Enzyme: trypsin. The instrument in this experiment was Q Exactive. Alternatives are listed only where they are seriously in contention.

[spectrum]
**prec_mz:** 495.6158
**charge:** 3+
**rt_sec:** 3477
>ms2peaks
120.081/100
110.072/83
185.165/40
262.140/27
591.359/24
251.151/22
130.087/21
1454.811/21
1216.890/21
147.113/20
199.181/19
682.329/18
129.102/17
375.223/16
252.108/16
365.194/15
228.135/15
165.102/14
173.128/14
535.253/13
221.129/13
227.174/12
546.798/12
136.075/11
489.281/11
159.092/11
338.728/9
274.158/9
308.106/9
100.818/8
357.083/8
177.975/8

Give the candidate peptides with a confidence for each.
{"ILLHNLVFC(cam)LDK": "99%"}

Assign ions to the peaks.
147.11,y1
262.14,y2
375.22,y3
535.25,y4
682.33,y5
227.17,b2
591.36,b5
129.10,y1-H2O
130.09,y1-NH3
546.80,b9-H2O 2+
199.18,a2
228.14,NL internal
251.15,LH internal
252.11,HN internal
308.11,FC(cam) internal
365.19,LHN internal
110.07,imm H
120.08,imm F

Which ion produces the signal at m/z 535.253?
m/z 535.253 = y4; the last 4 residues (CLDK), charge 1+.

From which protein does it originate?
TPR protein (TPE_1071, S5ZLX7, Treponema pedis), residues 540 to 551.